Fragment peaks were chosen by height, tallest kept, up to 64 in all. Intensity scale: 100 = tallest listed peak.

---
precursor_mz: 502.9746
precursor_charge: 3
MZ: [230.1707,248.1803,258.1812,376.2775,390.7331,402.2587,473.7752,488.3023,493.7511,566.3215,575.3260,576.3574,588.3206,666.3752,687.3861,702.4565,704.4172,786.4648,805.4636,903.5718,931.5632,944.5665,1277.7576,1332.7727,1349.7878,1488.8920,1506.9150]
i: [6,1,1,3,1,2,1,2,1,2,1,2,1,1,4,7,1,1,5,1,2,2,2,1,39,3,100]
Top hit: [TMT6plex]-K[TMT6plex]DTQAEK[TMT6plex]
Posterior probability: 90%
Precursor mass error: -0.1 ppm
Share of listed intensity explained: 69%
Bond coverage: 4 of 6
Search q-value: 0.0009
Protein match: Cell cycle exit and neuronal differentiation protein 1 (Cend1, Q9JKC6)
Protein positions: 42-48
Species: Mus musculus
Assigned peaks:
cleaved tag	230.1707
y1+	376.2775
b3++	402.2587
b6++	566.3215
y3+	576.3574
y4-NH3+	687.3861
b2+	702.4565
y4+	704.4172
y5+	805.4636
a4+	903.5718
b4+	931.5632
prec+	1506.9150

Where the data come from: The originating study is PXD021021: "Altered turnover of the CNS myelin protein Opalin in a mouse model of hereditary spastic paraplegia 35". Organism of origin: Mus musculus. Sample conditions: material: brain myelin; mixed conditions: wild type and FA2H knockout at 6, 13 and 17 months. The digesting enzyme was trypsin. The instrument used was LTQ Orbitrap Velos. Peaks come from MaxQuant's processed lists, in which most multiply charged fragments are given as 1+.